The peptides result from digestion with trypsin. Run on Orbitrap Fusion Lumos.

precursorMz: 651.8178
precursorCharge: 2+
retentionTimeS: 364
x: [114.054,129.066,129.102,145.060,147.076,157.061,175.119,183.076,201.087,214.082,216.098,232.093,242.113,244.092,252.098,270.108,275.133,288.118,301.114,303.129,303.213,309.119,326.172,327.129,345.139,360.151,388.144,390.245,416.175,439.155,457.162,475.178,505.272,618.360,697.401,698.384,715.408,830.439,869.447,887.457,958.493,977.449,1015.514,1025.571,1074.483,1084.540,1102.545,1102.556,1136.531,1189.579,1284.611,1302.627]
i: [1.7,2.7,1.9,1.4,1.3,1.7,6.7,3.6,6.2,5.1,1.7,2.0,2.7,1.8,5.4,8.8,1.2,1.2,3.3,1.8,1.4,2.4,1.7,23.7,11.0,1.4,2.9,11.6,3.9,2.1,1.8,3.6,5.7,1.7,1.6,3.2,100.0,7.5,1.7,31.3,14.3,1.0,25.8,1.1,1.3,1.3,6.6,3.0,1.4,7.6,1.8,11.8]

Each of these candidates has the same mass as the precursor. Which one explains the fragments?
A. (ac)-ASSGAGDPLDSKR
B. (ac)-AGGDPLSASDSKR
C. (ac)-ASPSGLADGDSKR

(ac)-ASSGAGDPLDSKR, candidate A.

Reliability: confident
Peak labels: 114.05 = b1; 129.07 = GA internal; 145.06 = SG internal; 175.12 = y1; 183.08 = b2-H2O; 201.09 = b2; 214.08 = SSG-H2O internal; 216.10 = SGA internal; 232.09 = SSG internal; 244.09 = AGD internal; 270.11 = b3-H2O; 288.12 = b3; 301.11 = GAGD internal; 303.13 = SSGA internal; 303.21 = y2; 326.17 = DPL internal; 327.13 = b4-H2O; 345.14 = b4; 390.25 = y3; 416.18 = b5; 505.27 = y4; 618.36 = y5; 697.40 = y6-H2O; 698.38 = y6-NH3; 715.41 = y6; 830.44 = y7; 869.45 = y8-H2O; 887.46 = y8; 958.49 = y9; 1015.51 = y10; 1084.54 = y11-H2O; 1102.55 = y11; 1189.58 = y12; 1302.63 = prec